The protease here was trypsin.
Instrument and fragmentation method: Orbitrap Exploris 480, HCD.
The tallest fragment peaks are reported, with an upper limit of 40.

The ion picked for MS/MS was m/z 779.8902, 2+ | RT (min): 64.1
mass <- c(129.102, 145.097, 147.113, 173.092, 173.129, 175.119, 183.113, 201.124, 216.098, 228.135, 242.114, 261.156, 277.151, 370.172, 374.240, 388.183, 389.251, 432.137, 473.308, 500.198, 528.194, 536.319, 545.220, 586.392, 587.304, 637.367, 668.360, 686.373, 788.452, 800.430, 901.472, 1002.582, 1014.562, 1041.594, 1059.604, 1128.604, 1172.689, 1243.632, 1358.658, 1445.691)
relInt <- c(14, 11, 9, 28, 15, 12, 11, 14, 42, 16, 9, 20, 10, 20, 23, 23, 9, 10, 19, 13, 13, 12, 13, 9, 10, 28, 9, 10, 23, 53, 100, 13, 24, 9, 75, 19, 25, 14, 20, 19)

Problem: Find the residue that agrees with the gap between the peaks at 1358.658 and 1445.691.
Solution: The peaks are 87.033 apart, matching serine (S) with residue mass 87.032.

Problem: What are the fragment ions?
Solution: 175.119: y1, 389.251: y3, 536.319: y4, 637.367: y5, 800.430: y6, 901.472: y7, 1014.562: y8, 1128.604: y9, 1243.632: y10, 1358.658: y11, 1445.691: y12, 201.124: b2, 545.220: b5, 183.113: b2-H2O, 528.194: b5-NH3, 173.129: a2, 228.135: NL internal, 432.137: SDDN internal

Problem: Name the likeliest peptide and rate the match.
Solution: ISDDNLTYTFTLR (very strong)

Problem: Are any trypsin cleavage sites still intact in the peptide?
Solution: None.